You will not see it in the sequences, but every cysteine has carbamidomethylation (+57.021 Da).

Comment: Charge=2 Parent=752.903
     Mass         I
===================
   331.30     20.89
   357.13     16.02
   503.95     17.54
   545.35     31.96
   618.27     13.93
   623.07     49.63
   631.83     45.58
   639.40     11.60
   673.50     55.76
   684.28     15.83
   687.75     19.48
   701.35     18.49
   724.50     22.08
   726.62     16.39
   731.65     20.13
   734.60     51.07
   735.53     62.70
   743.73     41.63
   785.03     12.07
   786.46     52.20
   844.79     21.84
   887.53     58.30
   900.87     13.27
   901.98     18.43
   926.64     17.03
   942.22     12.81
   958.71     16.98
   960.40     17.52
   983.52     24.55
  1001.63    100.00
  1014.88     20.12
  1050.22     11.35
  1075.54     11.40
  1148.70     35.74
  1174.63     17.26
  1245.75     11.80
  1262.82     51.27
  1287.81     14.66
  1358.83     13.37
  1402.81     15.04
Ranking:
1) IENFNTLQDVLAK (prob. 99%)
Modifications: none; Protein match: Large ribosomal subunit protein uL1 (rplA, A6QEJ0); Protein's organism: Staphylococcus aureus; Measured neutral mass: 1503.791 Da
Assigned peaks: y9 = 1001.63; y8 = 887.53; y6 = 673.50; y7 = 786.46; y11 = 1262.82; y11-H2O^2 = 623.07; y11^2 = 631.83; precursor-H2O^2 = 743.73; y10 = 1148.70; y5 = 545.35; y9-H2O = 983.52; y3 = 331.30; b6-H2O = 701.35; b8 = 960.40; b10 = 1174.63; b3 = 357.13; b11 = 1287.81; b5 = 618.27; b12 = 1358.83; y11-NH3 = 1245.75; b9 = 1075.54

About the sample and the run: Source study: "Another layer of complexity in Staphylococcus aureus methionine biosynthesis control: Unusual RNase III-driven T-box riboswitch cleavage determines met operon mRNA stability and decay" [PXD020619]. The analysed material came from Staphylococcus aureus subsp. aureus str. Newman. Conditions of this sample: strain: Newman; material: cells; medium: chemically defined medium without methionine; treatment: methionine addition after methionine deprivation; dose: 10 mM methionine. Enzyme used for proteolysis: trypsin. Fragment tolerance: 0.5 m/z.